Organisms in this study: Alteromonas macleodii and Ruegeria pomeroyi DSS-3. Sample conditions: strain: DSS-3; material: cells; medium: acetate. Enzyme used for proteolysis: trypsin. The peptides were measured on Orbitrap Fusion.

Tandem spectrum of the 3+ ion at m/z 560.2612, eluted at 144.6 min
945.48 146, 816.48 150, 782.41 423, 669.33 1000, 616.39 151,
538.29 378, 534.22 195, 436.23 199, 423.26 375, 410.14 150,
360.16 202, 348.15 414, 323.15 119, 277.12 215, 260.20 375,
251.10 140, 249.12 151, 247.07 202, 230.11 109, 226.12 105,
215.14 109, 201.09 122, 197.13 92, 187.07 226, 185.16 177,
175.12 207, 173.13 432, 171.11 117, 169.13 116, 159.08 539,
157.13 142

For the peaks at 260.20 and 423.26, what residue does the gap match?
A gap of 163.06 fits tyrosine (Y), residue mass 163.06.

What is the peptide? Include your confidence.
DAFEAAEYLMDYLK
Reliability: 99%

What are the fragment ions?
a2	159.08
b2	187.07
internal EA	201.09
internal MD	247.07
internal FE-CO	249.12
y2	260.20
internal FE	277.12
internal AFE	348.15
internal LMD	360.16
internal MDY	410.14
y3	423.26
b5	534.22
y4	538.29
y5	669.33
y6	782.41
y7	945.48